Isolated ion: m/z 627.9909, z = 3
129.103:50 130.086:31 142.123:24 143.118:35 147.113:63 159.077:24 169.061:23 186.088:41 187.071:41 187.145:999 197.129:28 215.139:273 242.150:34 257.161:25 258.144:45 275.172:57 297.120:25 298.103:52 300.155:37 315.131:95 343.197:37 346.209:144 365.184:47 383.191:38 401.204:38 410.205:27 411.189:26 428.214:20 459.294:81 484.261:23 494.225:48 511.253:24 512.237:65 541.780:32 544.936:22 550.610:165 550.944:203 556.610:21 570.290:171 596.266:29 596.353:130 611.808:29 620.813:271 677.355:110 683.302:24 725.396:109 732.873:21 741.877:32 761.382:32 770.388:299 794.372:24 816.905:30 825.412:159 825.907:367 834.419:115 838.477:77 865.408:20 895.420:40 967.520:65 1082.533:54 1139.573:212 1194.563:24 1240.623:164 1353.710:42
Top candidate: TLQGELTGDELEHIAQK [secure, 99%]
PTMs: none; Mass error: +1.5 ppm; Share of listed intensity explained: 84%; Order not fixed by the main ion series: T1-L2
What each peak is: 129.103 is y(1)-H2O | 130.086 is y(1)-NH3 | 147.113 is y(1) | 159.077 is internal-TG | 169.061 is internal-GE-H2O | 186.088 is internal-QG | 187.071 is internal-GE | 187.145 is a(2) | 197.129 is b(2)-H2O | 215.139 is b(2) | 242.150 is internal-LQ | 257.161 is y(2)-H2O | 258.144 is y(2)-NH3 | 275.172 is y(2) | 297.120 is internal-QGE-H2O | 300.155 is internal-GEL | 315.131 is internal-QGE | 343.197 is b(3) | 346.209 is y(3) | 383.191 is b(4)-NH3 | 401.204 is internal-GELT | 428.214 is internal-LQGE | 459.294 is y(4) | 484.261 is y(8)(2+) | 511.253 is b(5)-H2O | 512.237 is b(5)-NH3 | 541.780 is y(9)(2+) | 556.610 is y(15)(3+) | 570.290 is y(10)(2+) | 596.353 is y(5) | 611.808 is y(11)-H2O(2+) | 620.813 is y(11)(2+) | 677.355 is y(12)(2+) | 725.396 is y(6) | 732.873 is y(13)-H2O(2+) | 741.877 is y(13)(2+) | 761.382 is y(14)-H2O(2+) | 770.388 is y(14)(2+) | 825.412 is y(15)-H2O(2+) | 825.907 is y(15)-NH3(2+) | 834.419 is y(15)(2+) | 838.477 is y(7) | 967.520 is y(8) | 1139.573 is y(10) | 1240.623 is y(11) | 1353.710 is y(12)

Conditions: The sample analysed here came from Homo sapiens. Fragmented using HCD.